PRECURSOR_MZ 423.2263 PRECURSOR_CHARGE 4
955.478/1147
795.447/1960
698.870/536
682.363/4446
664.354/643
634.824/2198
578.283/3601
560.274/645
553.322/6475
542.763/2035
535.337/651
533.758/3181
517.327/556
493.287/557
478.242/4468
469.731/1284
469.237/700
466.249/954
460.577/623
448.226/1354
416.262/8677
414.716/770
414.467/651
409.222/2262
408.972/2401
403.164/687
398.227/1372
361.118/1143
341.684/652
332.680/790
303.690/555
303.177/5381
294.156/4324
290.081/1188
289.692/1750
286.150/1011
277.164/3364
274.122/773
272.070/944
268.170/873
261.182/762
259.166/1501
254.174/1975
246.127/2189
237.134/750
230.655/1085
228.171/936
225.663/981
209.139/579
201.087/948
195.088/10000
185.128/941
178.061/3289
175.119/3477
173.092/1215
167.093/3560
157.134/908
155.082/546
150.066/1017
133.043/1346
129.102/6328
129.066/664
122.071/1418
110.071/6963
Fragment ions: 175.119 -> y1 +R | 303.177 -> y2 +Q | 416.262 -> y3 +L | 553.322 -> y4 +H | 277.164 -> y4^2 | 682.363 -> y5 +E | 341.684 -> y5^2 | 795.447 -> y6 +L | 398.227 -> y6^2 | 955.478 -> y7 +C(cam) | 478.242 -> y7^2 | 542.763 -> y8^2 +E | 578.283 -> y9^2 +A | 634.824 -> y10^2 +L | 698.870 -> y11^2 +K | 466.249 -> y11^3 | 408.972 -> y13^4 +HV | 195.088 -> b2 +GH | 294.156 -> b3 +V | 535.337 -> b5 +KL | 268.170 -> b5^2 | 303.690 -> b6^2 +A | 448.226 -> b8^2 +EC(cam) | 286.150 -> y2-NH3 | 664.354 -> y5-H2O | 332.680 -> y5-H2O^2 | 469.237 -> y7-H2O^2 | 469.731 -> y7-NH3^2 | 533.758 -> y8-H2O^2 | 517.327 -> b5-H2O | 259.166 -> b5-H2O^2 | 167.093 -> a2 | 157.134 -> internal LA-CO | 173.092 -> internal AE-CO | 185.128 -> internal LA | 201.087 -> internal AE | 209.139 -> internal HV-CO | 228.171 -> internal VK | 237.134 -> internal HV | 246.127 -> internal C(cam)L-CO | 272.070 -> internal EC(cam)-H2O | 274.122 -> internal C(cam)L | 290.081 -> internal EC(cam) | 361.118 -> internal AEC(cam) | 403.164 -> internal EC(cam)L | 110.071 -> H immonium | 133.043 -> C(cam) immonium | 409.222 -> y13^4+i
Candidate peptides:
1. GHVKLAEC(cam)LEHLQR | confident, 99%
Monoisotopic mass: 1688.8781 Da
Share of listed intensity explained: 82%
Observed mass: 1688.876 Da
Residues whose order the peaks leave open: none

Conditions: Sample details: run type: standard. Note that fragmentation was by HCD. Sample: chemically synthesised peptides.